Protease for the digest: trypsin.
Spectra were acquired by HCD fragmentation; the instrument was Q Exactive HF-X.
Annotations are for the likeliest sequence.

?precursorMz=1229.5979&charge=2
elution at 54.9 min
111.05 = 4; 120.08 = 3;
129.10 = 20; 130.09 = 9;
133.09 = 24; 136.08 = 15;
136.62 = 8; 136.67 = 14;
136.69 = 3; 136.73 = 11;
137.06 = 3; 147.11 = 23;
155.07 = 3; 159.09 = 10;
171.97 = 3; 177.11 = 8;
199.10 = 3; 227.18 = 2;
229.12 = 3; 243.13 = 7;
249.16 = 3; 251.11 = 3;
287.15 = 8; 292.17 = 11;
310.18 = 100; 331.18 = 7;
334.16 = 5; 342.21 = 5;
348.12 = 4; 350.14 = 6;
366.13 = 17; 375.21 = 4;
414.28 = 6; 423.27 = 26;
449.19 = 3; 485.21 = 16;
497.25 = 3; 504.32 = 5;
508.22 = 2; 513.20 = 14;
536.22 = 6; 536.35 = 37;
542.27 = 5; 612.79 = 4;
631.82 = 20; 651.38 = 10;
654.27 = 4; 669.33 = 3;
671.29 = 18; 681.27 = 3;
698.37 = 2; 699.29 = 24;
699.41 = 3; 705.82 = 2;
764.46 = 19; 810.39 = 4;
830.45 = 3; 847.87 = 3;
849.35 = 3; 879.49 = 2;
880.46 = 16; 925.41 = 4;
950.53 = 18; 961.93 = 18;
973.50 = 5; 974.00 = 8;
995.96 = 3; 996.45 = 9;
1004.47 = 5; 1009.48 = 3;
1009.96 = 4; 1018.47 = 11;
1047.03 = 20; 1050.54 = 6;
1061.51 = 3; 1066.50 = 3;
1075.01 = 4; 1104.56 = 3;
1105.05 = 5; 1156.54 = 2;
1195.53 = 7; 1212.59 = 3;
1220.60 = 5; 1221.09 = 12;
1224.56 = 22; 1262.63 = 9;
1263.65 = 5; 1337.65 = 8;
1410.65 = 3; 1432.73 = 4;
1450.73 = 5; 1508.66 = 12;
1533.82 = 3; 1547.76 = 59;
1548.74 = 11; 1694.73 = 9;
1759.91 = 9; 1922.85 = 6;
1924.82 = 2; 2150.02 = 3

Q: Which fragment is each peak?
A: y1 (147.11), y2 (310.18), y3 (423.27), y4 (536.35), y5 (651.38), y6 (764.46), y7 (879.49), y8 (950.53), y11 (1263.65), y13 (1533.82), y15 (1759.91), y15(2+) (880.46), y16(2+) (973.50), y17(2+) (1047.03), b2 (251.11), b3 (366.13), b4 (513.20), b5 (699.29), b9 (1195.53), b12 (1508.66), b14 (1694.73), b14(2+) (847.87), b16 (1922.85), b16(2+) (961.93), b17(2+) (1018.47), b18(2+) (1075.01), b19(2+) (1156.54), y1-18 (129.10), y1-17 (130.09), y2-18 (292.17), b3-18 (348.12), b5-18 (681.27), b17-17(2+) (1009.96), b18-17(2+) (1066.50), a4 (485.21), a5 (671.29), prec-17(2+) (1221.09), int(LI) (227.18), int(DI) (229.12), int(FW) (334.16), int(IDL) (342.21), int(SDF) (350.14), int(DFW) (449.19), int(PENR) (497.25), int(SDFW) (536.22), imm(F) (120.08), imm(Y) (136.08), imm(W) (159.09), y16(2+)+i (974.00)

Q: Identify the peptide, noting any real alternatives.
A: YSDFWPENRPTDADIDLIYK 99%